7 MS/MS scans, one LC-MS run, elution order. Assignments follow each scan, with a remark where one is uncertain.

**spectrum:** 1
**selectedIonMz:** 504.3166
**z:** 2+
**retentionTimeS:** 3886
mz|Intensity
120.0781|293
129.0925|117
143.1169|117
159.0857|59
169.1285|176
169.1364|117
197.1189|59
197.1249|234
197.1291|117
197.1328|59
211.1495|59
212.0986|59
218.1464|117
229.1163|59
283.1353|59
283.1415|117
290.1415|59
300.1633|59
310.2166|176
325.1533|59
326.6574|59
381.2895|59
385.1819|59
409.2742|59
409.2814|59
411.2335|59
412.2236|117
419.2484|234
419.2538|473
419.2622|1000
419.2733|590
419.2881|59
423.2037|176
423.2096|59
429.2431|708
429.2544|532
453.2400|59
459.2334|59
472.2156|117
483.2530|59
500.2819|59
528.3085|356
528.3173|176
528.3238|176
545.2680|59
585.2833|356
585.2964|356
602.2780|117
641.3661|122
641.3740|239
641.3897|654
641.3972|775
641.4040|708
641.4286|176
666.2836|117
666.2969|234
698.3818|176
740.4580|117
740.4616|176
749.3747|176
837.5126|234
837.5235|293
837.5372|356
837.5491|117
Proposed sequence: GIPVLVPNAK (prob. 99%)
Modified residues: none
Chemical formula: C47H82N12O12
Precursor mass error: +1.1 ppm
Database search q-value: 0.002
Stretches of unproven order: G1-I2, P7-N8, A9-K10
Labelled peaks: 218.1464 = y2 | 429.2431 = y4 | 528.3173 = y5 | 641.3972 = y6 | 740.4616 = y7 | 837.5235 = y8 | 419.2622 = y8^2 | 411.2335 = y4-H2O | 412.2236 = y4-NH3 | 143.1169 = a2 | 283.1415 = internal PNA | 409.2814 = internal PVLV

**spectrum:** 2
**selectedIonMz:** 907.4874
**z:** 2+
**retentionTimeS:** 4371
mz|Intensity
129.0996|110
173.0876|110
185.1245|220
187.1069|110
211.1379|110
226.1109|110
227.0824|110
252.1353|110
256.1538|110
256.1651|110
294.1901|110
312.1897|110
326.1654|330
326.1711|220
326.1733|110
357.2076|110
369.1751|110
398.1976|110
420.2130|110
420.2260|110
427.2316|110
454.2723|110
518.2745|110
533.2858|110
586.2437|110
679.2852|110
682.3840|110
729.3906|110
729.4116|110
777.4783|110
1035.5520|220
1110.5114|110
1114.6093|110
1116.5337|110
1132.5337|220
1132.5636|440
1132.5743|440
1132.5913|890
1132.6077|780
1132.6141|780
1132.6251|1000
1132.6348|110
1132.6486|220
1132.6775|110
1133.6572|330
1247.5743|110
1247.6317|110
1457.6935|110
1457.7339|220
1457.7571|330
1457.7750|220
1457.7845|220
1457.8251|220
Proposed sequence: AIATPLDPSSNTLLSASR (prob. 85%)
Modified residues: none
Chemical formula: C77H132N22O28
Precursor mass error: +1.2 ppm
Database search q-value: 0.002
Stretches of unproven order: A1-A3, S9-L14, S15-R18
Labelled peaks: 420.2260 = y4 | 1035.5520 = y10 | 518.2745 = y10^2 | 1132.5913 = y11 | 1247.6317 = y12 | 1457.7571 = y14 | 729.3906 = y14^2 | 256.1651 = b3 | 357.2076 = b4 | 454.2723 = b5 | 682.3840 = b7 | 729.4116 = y7-H2O | 1114.6093 = y11-H2O | 326.1733 = internal PLD

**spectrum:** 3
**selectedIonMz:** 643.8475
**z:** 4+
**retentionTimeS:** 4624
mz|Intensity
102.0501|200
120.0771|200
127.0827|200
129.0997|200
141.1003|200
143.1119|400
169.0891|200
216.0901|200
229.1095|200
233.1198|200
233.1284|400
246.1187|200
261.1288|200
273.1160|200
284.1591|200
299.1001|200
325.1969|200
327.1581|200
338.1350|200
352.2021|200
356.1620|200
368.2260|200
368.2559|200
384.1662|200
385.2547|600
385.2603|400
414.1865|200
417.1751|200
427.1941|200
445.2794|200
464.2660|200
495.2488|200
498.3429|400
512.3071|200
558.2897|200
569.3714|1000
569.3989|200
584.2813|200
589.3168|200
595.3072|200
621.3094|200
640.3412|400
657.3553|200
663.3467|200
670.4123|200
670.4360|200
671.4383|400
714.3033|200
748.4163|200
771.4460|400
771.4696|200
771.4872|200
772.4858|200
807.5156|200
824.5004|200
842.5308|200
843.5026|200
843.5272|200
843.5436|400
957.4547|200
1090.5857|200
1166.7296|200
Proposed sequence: TGNTALVGGSDPATGAPYVATTALPIR with an M+1 precursor (prob. 90%)
Modified residues: none
Chemical formula: C112H183N31O38
Stretches of unproven order: T1-N3, T4-L6, G8-A20, P25-R27
Labelled peaks: 385.2547 = y3 | 498.3429 = y4 | 569.3714 = y5 | 670.4360 = y6 | 771.4696 = y7 | 273.1160 = b3 | 558.2897 = b6 | 657.3553 = b7 | 368.2260 = y3-NH3 | 824.5004 = y8-H2O | 1090.5857 = y23-H2O^2 | 356.1620 = b4-H2O | 427.1941 = b5-H2O | 640.3412 = b7-NH3 | 671.4383 = y6 iso1

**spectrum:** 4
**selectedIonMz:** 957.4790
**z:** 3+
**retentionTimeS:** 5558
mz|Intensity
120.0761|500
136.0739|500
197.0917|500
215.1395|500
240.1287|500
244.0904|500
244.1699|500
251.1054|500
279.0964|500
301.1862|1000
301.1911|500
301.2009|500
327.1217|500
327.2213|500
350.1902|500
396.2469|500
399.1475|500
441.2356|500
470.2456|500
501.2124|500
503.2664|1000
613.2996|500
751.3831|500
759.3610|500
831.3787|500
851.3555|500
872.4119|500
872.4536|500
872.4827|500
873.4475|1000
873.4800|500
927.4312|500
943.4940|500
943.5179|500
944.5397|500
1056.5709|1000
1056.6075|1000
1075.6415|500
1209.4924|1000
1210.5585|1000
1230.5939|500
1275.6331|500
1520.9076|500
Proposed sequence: DAPTKSVS(ph)DLDYLSELLAIQQSDGPK (prob. 35%); else DAPTKS(ph)VSDLDYLSELLAIQQSDGPK (prob. 30%); else DAPTKSVSDLDY(ph)LSELLAIQQSDGPK (prob. 15%); else DAPT(ph)KSVSDLDYLSELLAIQQSDGPK (prob. 10%)
Labelled peaks under the best match: 244.1699 = y2 | 301.1862 = y3 | 759.3610 = y7 | 872.4536 = y8 | 943.4940 = y9 | 1056.5709 = y10 | 350.1902 = b7^2 | 1209.4924 = b11 | 851.3555 = b15^2 | 613.2996 = y6-H2O | 136.0739 = imm Y

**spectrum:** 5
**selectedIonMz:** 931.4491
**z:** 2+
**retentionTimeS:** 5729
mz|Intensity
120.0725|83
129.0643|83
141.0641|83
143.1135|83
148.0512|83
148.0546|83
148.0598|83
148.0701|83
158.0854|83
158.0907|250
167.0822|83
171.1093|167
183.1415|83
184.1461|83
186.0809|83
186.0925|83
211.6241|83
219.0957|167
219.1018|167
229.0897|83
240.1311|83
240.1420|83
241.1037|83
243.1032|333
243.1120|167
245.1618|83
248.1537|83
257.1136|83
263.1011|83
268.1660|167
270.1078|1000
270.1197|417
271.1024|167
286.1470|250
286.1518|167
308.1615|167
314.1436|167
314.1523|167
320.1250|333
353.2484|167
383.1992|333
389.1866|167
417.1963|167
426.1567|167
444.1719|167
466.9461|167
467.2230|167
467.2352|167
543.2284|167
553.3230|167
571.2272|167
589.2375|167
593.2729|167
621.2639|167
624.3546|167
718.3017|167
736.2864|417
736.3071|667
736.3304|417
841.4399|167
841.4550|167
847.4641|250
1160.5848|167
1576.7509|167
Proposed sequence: GDLPGDFGFDPLGLGANAE (prob. 65%)
Labelled peaks: 148.0598 = y1 | 219.0957 = y2 | 841.4399 = y9 | 1576.7509 = y16 | 383.1992 = b4 | 444.1719 = y5-NH3

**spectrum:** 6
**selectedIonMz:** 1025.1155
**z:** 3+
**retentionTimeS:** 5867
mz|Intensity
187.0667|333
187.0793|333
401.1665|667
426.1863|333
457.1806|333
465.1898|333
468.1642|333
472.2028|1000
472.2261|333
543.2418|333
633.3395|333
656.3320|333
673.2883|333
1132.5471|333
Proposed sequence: (carb)-EDLAALEKDFEEVGAESAEGAGEGEGEEY (prob. 40%)
Labelled peaks: 401.1665 = b3 | 472.2028 = b4 | 543.2418 = b5 | 656.3320 = b6

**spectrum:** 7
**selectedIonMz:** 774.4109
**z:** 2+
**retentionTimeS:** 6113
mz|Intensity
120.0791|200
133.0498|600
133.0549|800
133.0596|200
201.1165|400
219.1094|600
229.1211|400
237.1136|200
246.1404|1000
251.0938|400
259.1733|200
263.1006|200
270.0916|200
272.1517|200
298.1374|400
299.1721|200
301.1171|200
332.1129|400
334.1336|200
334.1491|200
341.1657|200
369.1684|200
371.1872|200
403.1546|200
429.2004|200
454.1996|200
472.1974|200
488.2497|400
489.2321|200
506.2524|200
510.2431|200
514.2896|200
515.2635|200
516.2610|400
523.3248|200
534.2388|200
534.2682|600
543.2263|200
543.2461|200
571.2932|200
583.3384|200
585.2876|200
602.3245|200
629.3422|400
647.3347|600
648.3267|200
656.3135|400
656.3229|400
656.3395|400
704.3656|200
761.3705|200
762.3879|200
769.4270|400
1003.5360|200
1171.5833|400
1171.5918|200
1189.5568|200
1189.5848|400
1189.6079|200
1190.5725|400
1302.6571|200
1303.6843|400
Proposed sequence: AFDSLIGGIEDALIN (prob. 99%)
Modified residues: none
Chemical formula: C69H110N16O24
Precursor mass error: +12.5 ppm
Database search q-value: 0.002
Stretches of unproven order: A1-F2, S4-I6, I9-A12
Labelled peaks: 133.0596 = y1 | 246.1404 = y2 | 219.1094 = b2 | 334.1336 = b3 | 647.3347 = b6 | 704.3656 = b7 | 761.3705 = b8 | 1189.5848 = b12 | 1302.6571 = b13 | 229.1211 = y2-NH3 | 656.3229 = y6-H2O | 403.1546 = b4-H2O | 1171.5833 = b12-H2O | 120.0791 = imm F

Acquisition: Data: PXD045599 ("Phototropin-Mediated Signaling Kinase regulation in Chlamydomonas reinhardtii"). The sample is from Chlamydomonas reinhardtii. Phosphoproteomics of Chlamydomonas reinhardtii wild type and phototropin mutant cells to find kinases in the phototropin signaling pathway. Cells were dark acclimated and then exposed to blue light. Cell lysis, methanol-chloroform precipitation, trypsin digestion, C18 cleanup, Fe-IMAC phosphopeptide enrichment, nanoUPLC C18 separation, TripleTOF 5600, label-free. Cleaved with trypsin. Note that the instrument was TripleTOF 5600.